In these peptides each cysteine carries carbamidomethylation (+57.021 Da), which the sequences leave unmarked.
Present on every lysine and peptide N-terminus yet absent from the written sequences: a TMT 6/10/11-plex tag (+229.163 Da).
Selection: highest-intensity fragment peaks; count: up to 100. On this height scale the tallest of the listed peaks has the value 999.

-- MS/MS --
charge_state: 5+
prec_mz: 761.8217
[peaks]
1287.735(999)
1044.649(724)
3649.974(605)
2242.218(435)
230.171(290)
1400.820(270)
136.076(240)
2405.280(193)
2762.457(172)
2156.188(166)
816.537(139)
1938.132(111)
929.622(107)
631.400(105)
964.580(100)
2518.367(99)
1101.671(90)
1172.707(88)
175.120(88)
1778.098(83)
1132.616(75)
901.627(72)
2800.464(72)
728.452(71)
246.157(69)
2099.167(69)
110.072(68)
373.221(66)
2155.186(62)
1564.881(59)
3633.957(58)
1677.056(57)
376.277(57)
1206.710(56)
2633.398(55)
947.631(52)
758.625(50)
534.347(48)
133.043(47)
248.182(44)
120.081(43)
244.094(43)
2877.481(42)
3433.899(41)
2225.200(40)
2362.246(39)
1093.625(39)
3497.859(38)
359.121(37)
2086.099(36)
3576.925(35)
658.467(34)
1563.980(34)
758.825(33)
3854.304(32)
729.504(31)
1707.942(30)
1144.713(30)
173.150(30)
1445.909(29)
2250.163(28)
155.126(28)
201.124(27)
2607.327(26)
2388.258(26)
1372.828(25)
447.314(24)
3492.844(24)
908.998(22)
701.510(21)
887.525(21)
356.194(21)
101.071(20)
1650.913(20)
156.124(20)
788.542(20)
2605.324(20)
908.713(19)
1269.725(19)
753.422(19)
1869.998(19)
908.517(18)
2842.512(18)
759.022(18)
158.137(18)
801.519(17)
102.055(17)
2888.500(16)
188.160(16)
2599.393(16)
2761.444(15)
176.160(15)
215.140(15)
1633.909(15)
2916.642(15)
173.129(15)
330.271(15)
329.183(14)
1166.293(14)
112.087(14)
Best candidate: AKASLN(deam)GADIYSGCCTLKIEYAKPTR - 99%
Mods: deamidation on N6 | Chemical formula: C156[13C]16H282N38[15N]4O49S2 | Explained intensity: 65%
Fragment assignments:
102.055 Imm-E
112.087 Imm-R-NH3
133.043 Imm-C(cam)
136.076 Imm-Y
173.129 int. SL-CO
175.120 y(1)
201.124 int. SL
215.140 int. TL
230.171 cleaved tag
244.094 int. N(deam)GA
356.194 y(3)-NH3
359.121 int. N(deam)GAD
373.221 y(3)
658.467 b(2)
701.510 a(3)
729.504 b(3)
788.542 a(4)
801.519 y(5)
816.537 b(4)
901.627 a(5)
929.622 b(5)
964.580 y(6)
1044.649 b(6)
1093.625 y(7)
1101.671 b(7)
1144.713 a(8)
1172.707 b(8)
1206.710 y(8)
1269.725 b(9)-H2O
1287.735 b(9)
1372.828 a(10)
1400.820 b(10)
1563.980 y(9)
1650.913 b(12)
1677.056 y(10)
1707.942 b(13)
1778.098 y(11)
1938.132 y(12)
2155.186 y(14)
2225.200 y(15)-NH3
2242.218 y(15)
2388.258 y(16)-NH3
2405.280 y(16)
2518.367 y(17)
2599.393 b(18)
2633.398 y(18)
2761.444 y(20)

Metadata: The material is from Homo sapiens. The proteins underwent trypsin digestion. Instrument used: Q Exactive HF-X. Charge deconvolution was applied to those fragments whose charge was readable.